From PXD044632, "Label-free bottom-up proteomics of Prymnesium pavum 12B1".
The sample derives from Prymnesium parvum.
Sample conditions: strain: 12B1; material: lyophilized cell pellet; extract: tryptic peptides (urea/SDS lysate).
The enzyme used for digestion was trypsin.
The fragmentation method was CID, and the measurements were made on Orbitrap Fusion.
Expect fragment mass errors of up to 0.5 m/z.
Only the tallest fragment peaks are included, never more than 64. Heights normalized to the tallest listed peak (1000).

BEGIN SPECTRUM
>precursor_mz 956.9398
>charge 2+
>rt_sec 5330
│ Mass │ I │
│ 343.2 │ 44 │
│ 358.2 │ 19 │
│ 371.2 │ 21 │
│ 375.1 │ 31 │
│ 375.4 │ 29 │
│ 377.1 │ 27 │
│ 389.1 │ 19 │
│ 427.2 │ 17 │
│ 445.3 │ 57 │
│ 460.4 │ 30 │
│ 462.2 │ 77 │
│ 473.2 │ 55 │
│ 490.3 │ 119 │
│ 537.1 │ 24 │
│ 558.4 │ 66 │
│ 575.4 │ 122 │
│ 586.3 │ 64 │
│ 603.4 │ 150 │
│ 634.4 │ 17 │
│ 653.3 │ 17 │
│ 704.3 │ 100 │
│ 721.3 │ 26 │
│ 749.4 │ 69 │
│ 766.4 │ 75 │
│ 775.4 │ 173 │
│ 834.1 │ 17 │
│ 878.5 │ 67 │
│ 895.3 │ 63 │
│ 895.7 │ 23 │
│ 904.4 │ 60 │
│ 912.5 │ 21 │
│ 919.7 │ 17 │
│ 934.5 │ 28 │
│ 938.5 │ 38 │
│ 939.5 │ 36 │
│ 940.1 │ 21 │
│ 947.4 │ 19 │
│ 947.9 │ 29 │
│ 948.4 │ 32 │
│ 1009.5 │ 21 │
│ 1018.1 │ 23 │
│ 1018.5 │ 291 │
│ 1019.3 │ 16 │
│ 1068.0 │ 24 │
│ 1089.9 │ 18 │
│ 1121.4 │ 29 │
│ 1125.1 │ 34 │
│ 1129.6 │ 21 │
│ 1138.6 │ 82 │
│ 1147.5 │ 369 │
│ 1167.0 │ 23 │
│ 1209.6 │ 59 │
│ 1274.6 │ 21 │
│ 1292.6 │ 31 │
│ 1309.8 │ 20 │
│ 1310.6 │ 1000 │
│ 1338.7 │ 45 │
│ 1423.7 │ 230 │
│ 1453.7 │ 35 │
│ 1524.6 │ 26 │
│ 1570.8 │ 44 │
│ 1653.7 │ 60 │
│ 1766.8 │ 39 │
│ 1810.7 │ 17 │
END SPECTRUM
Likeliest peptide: LDNFIYENEAEDAELK
Conf.: 99%
Mods: none
Error: -4.6 ppm
Observed mass: 1911.865 Da
Residues whose order the peaks leave open: L1-N3
Annotated peaks: 460.4 y(4), 575.4 y(5), 704.3 y(6), 775.4 y(7), 904.4 y(8), 1018.5 y(9), 1147.5 y(10), 1310.6 y(11), 1423.7 y(12), 1570.8 y(13), 343.2 b(3), 490.3 b(4), 603.4 b(5), 766.4 b(6), 895.3 b(7), 1009.5 b(8), 1138.6 b(9), 1209.6 b(10), 1338.7 b(11), 1453.7 b(12), 1524.6 b(13), 1653.7 b(14), 1766.8 b(15), 371.2 y(3)-H2O, 558.4 y(5)-NH3, 1129.6 y(10)-H2O, 1292.6 y(11)-H2O, 473.2 b(4)-NH3, 586.3 b(5)-NH3, 749.4 b(6)-NH3, 878.5 b(7)-NH3, 1121.4 b(9)-NH3, 462.2 a(4), 947.9 parent-H2O^2+